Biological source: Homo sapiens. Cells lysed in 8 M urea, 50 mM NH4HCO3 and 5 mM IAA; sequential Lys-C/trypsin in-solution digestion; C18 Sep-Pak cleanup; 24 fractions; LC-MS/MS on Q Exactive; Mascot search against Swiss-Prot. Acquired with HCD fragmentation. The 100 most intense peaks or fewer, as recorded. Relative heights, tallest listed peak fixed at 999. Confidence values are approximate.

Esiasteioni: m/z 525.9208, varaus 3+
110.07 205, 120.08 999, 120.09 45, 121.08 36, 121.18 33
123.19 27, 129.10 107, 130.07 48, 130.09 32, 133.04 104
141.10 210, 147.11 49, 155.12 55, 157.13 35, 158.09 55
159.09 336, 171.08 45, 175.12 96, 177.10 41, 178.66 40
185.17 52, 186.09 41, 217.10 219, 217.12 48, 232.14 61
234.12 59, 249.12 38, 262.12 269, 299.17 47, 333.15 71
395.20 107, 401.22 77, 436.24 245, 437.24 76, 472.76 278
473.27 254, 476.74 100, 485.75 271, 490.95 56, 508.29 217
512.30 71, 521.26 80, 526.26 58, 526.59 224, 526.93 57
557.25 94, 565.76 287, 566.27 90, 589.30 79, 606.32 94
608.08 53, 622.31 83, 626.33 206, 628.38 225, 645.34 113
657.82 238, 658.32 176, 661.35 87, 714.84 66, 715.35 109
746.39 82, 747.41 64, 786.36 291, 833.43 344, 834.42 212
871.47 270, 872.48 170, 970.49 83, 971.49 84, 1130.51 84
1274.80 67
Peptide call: FNALC(+57.02)HSTHLYGR (near certain, 99%)
Mods: carbamidomethylation on C5
Monoisotopic mass: 1574.7412 Da
Precursor error: -0.4 ppm
Share of listed intensity explained: 49%
Cleavages seen: 12 of 12
Protein match: Probable RNA-binding protein 19 (RBM19, Q9Y4C8)
Location: 891-903
Taxon: Homo sapiens
Measured neutral mass: 1574.741 Da
Order taken from the database: none
Identified fragments: 110.07 is Imm-H, 120.08 is Imm-F, 121.08 is Imm-F isotope, 133.04 is Imm-C(cam), 158.09 is y1-NH3, 175.12 is y1, 186.09 is NA internal, 232.14 is y2, 234.12 is a2, 262.12 is b2, 299.17 is NAL internal, 333.15 is b3, 395.20 is y3, 476.74 is y8-H2O++, 485.75 is y8++, 508.29 is y4, 557.25 is y9-NH3++, 565.76 is y9++, 566.27 is y9++ isotope, 622.31 is y10++, 645.34 is y5, 657.82 is y11++, 658.32 is y11++ isotope, 714.84 is y12++, 715.35 is y12++ isotope, 746.39 is y6, 833.43 is y7, 970.49 is y8, 1130.51 is y9